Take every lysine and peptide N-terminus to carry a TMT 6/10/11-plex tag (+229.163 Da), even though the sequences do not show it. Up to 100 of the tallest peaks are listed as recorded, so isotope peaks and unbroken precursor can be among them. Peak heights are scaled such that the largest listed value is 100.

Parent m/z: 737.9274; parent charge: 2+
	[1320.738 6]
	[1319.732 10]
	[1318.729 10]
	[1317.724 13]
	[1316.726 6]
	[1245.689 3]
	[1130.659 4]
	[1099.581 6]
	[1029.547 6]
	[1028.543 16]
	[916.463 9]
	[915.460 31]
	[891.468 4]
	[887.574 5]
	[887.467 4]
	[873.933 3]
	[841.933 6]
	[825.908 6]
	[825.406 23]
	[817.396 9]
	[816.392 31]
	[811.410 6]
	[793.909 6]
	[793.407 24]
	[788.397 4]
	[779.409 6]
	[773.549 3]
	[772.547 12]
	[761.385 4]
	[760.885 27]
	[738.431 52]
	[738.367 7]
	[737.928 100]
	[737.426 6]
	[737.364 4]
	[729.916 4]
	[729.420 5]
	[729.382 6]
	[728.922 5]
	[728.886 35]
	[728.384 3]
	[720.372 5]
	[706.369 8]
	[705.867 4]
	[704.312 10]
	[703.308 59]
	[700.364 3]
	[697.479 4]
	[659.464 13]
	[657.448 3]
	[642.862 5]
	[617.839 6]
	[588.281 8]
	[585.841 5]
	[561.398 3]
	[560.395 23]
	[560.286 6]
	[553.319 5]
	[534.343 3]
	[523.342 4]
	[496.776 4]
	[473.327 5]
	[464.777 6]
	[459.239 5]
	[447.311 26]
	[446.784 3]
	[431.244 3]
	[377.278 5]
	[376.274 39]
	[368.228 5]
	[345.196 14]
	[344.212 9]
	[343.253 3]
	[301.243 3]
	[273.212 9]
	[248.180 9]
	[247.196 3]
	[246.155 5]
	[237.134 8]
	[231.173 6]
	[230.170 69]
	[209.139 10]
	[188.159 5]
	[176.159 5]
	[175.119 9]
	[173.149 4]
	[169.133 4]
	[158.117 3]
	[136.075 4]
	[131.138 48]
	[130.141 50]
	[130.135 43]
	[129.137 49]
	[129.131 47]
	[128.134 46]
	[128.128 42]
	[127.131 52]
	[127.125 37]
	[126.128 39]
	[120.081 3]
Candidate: DNEDIVIAK
Assignment confidence: 99%
Formula: C59[13C]8H113N13[15N]2O21
Bonds covered: 8 of 8
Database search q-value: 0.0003
Precursor neutral mass: 1473.840 Da
Assigned peaks:
m/z 126.13: reporter
m/z 127.13: reporter
m/z 127.13: reporter
m/z 128.13: reporter
m/z 128.13: reporter
m/z 129.13: reporter
m/z 129.14: reporter
m/z 130.14: reporter
m/z 130.14: reporter
m/z 131.14: reporter
m/z 230.17: tag ion
m/z 231.17: tag ion isotope
m/z 345.20: b1
m/z 376.27: y1
m/z 377.28: y1 isotope
m/z 431.24: a2
m/z 447.31: y2
m/z 459.24: b2
m/z 560.29: a3
m/z 560.40: y3
m/z 561.40: y3 isotope
m/z 588.28: b3
m/z 659.46: y4
m/z 703.31: b4
m/z 704.31: b4 isotope
m/z 728.92: parent-H2O 2+
m/z 729.42: parent-NH3 2+
m/z 729.92: parent-NH3 2+ isotope
m/z 737.93: parent 2+
m/z 738.43: parent 2+ isotope
m/z 772.55: y5
m/z 773.55: y5 isotope
m/z 788.40: a5
m/z 816.39: b5
m/z 817.40: b5 isotope
m/z 887.47: a6
m/z 887.57: y6
m/z 915.46: b6
m/z 916.46: b6 isotope
m/z 1028.54: b7
m/z 1029.55: b7 isotope
m/z 1099.58: b8
m/z 1130.66: y8

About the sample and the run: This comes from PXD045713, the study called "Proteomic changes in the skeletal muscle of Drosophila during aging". The sample was obtained from Drosophila melanogaster. Sample details: run type: fraction series; strain: w1118; material: thorax (skeletal muscle), male; mixed conditions: age 1 week and 8 weeks; fraction: 4. Cleavage enzyme: trypsin. Spectra were acquired by HCD fragmentation; the instrument was Orbitrap Fusion.